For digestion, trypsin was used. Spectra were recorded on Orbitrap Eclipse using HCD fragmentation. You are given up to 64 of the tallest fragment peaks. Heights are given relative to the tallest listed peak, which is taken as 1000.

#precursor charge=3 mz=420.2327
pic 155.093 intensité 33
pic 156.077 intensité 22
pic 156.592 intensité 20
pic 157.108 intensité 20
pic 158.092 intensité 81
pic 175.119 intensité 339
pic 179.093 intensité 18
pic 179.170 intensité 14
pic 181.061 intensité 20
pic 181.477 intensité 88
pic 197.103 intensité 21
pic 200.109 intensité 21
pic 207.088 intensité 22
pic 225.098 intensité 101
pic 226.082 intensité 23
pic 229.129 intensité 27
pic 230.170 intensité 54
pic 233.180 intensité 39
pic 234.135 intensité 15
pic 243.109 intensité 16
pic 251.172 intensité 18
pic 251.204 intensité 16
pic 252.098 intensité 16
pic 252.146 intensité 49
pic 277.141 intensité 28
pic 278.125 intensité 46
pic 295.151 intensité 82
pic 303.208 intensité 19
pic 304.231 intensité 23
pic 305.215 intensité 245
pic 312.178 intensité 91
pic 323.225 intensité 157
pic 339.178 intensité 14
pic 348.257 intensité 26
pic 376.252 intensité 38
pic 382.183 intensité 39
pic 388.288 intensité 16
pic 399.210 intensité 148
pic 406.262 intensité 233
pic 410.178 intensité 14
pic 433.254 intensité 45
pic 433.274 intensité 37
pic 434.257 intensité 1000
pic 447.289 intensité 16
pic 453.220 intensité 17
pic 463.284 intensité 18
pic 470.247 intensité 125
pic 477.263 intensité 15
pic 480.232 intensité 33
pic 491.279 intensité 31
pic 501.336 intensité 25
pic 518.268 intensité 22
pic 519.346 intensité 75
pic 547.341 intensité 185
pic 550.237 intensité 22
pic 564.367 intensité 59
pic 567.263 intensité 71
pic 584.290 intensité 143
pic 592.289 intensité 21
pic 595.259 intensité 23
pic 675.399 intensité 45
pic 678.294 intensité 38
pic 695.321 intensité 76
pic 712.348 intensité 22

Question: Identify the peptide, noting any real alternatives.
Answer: [TMTpro]-EIQNASHR (prob. 99%)

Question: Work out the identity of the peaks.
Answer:
| m/z | ion |
|---|---|
| 175.119 | y1 |
| 312.178 | y2 |
| 156.592 | y2^2 |
| 399.210 | y3 |
| 200.109 | y3^2 |
| 470.247 | y4 |
| 584.290 | y5 |
| 712.348 | y6 |
| 434.257 | b1 |
| 547.341 | b2 |
| 675.399 | b3 |
| 157.108 | y1-18 |
| 158.092 | y1-17 |
| 295.151 | y2-17 |
| 382.183 | y3-17 |
| 453.220 | y4-17 |
| 567.263 | y5-17 |
| 695.321 | y6-17 |
| 406.262 | a1 |
| 519.346 | a2 |
| 197.103 | int SH-28 |
| 207.088 | int SH-18 |
| 225.098 | int SH |
| 243.109 | int QN |
| 410.178 | int NASH |
| 305.215 | intact tag |

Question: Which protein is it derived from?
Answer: Endoplasmic reticulum transmembrane helix translocase (ATP13A1, Q9HD20, Homo sapiens), residues 735 to 742; the same sequence is also encoded elsewhere (other genes: 2).

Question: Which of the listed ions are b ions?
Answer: b1, b2 and b3.

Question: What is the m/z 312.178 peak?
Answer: The peak at m/z 312.178 is assigned to y2, which represents the last 2 residues (HR), charge 1+.